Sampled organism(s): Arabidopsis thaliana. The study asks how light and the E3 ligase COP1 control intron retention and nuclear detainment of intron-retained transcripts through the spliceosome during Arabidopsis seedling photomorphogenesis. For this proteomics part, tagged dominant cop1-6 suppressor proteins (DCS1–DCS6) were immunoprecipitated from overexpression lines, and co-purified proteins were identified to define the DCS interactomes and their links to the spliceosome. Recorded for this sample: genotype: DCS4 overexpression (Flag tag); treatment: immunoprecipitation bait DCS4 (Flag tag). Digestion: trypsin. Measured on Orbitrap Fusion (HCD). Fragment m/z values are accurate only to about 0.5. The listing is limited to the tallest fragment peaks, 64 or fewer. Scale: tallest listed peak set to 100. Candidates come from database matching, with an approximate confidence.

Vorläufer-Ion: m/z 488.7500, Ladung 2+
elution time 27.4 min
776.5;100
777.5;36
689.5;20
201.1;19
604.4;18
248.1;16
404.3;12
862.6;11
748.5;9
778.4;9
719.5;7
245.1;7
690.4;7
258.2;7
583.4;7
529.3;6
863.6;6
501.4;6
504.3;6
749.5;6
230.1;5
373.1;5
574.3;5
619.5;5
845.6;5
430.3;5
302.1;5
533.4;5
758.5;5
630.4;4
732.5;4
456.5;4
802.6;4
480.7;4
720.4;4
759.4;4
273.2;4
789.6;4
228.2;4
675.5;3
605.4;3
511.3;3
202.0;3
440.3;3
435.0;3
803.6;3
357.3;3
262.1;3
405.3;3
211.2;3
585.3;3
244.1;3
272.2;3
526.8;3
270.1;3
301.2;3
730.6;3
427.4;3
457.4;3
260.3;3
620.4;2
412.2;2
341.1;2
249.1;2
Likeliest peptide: SLGDAEGVTK
Confidence: 0.99
Mods: none | Calculated mass: 975.4873 Da | Precursor error: -1.9 ppm | Explained intensity: 52% | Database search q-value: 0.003 | Neutral mass: 975.485 Da | Peptide ends: one end was not made by the enzyme | Residues whose order the peaks leave open: S1-L2, T9-K10
Ions assigned:
248.1  y2
404.3  y4
533.4  y5
604.4  y6
719.5  y7
776.5  y8
201.1  b2
258.2  b3
373.1  b4
630.4  b7
758.5  y8-H2O
405.3  y4 13C
605.4  y6 13C
720.4  y7 13C
777.5  y8 13C